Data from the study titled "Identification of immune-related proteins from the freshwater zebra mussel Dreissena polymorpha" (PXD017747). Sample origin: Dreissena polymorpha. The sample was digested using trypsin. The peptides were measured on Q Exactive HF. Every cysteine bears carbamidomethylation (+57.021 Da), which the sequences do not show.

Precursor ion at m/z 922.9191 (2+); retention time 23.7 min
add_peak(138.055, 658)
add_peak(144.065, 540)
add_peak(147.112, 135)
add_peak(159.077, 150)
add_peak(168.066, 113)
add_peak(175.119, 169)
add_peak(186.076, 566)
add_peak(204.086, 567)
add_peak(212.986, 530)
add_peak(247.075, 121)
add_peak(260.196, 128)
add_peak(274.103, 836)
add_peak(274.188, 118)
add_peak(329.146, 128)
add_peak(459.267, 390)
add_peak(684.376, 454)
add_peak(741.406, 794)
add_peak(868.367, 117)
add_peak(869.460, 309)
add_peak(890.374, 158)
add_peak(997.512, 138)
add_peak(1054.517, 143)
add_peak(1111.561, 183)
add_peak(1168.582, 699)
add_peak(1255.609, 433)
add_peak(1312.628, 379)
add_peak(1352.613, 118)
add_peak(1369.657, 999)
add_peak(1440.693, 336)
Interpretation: SADMAGGSGGGQQGPQGQVR [99%]
Modifications: none
Elemental formula: C71H117N27O29S
Calculated mass: 1843.8231 Da
Precursor error: +0.3 ppm
Bonds covered: 15 of 19
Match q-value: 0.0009
From protein: Uncharacterized protein (DPMN_108715, A0A9D4K9F4)
Location: 732-751
Species: Dreissena polymorpha
Neutral mass: 1843.824 Da
Peaks accounted for: 159.077 [b2] | 175.119 [y1] | 247.075 [int. DM] | 274.103 [b3] | 274.188 [y2] | 459.267 [y4] | 684.376 [y6] | 741.406 [y7] | 869.460 [y8] | 997.512 [y9] | 1111.561 [y11] | 1168.582 [y12] | 1255.609 [y13] | 1312.628 [y14] | 1369.657 [y15] | 1440.693 [y16]